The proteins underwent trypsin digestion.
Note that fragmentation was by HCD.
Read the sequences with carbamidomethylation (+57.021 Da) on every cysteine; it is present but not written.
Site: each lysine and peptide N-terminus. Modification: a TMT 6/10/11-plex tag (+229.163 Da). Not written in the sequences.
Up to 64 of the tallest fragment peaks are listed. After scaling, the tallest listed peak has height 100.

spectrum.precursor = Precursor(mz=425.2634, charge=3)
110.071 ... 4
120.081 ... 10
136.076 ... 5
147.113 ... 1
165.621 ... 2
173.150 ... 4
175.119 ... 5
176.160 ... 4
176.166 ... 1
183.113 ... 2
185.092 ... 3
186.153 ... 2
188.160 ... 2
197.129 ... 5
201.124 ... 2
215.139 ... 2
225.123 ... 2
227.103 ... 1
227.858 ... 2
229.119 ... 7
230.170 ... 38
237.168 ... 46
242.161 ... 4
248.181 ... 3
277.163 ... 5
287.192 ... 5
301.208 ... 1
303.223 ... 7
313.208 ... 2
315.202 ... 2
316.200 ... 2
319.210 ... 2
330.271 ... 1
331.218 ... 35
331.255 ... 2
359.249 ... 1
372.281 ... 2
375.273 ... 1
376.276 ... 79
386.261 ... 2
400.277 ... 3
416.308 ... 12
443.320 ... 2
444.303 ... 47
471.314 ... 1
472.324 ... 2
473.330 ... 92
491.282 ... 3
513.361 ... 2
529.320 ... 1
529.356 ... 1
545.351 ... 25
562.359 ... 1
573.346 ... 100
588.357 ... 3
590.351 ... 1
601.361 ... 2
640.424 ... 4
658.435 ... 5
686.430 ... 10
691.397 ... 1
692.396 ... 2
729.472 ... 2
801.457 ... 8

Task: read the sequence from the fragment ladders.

The precursor at m/z 425.2634, charge 3+, has a neutral mass of 1272.768 Da.

The y ladder begins at 19.018 (water plus a proton) and is read from the C-terminus:
y1 376.276: +357.258 = K(+229.16)
y2 473.330: +97.054 = P
y3 588.357: +115.027 = D
Whole peptide (MH+) minus the last y ion: 685.42 = unidentified residues

b ladder from the N-terminus, baseline proton = 1.007:
b1 331.218: +330.211 = T with the terminal +229.16
b2 444.303: +113.085 = L/I
b3 573.346: +129.043 = E
b4 686.430: +113.084 = L/I
b5 801.457: +115.027 = D
Taking water and the last b ion from MH+ leaves 454.31 = a gap (could be K(+229.16) + P, in either order)

The peptide TLELDPK is the match, with a theoretical mass of 1272.769 Da. The ladders do not distinguish L from I.

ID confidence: 0.98
What each peak is: 201.124 internal LD-CO; 229.119 internal LD; 230.170 cleaved tag; 237.168 y2++; 303.223 a1; 331.218 b1; 359.249 y1-NH3; 376.276 y1; 416.308 a2; 444.303 b2; 473.330 y2; 545.351 a3; 573.346 b3; 588.357 y3; 658.435 a4; 686.430 b4; 801.457 b5